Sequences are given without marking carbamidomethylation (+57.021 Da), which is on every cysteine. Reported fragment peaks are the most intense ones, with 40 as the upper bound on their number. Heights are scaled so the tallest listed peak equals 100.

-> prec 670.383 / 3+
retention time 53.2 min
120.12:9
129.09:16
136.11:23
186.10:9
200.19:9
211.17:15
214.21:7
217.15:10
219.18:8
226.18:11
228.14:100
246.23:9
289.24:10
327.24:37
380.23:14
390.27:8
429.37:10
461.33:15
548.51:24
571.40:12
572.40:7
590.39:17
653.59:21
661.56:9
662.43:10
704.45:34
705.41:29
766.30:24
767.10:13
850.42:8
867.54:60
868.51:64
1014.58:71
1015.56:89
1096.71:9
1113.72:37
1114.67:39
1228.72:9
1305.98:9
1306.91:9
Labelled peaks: 246.23 -> y2; 571.40 -> y5; 548.51 -> y10++; 1305.98 -> y12; 653.59 -> y12++; 766.30 -> y14++; 217.15 -> b2; 380.23 -> b3; 704.45 -> b6; 129.09 -> y1-H2O; 228.14 -> y2-H2O; 461.33 -> b4-H2O; 136.11 -> imm. Y; 1306.91 -> y12 iso1
Match: TDYVPKPLPEVAKPVEVK
Posterior probability: 0.90
Also possible: none in contention
Mods: none
Formula: C94H153N21O27
Bond coverage: 7 of 17
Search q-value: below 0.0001
Protein match: Microtubule associated protein SPM1 (SPM1, S8F1Y1)
Organism: Toxoplasma gondii

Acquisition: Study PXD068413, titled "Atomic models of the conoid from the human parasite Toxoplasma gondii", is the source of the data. Organism of origin: Toxoplasma gondii. The peptides come from proteins digested with trypsin. These spectra were measured on Orbitrap Eclipse. Fragment m/z values are accurate only to about 0.5.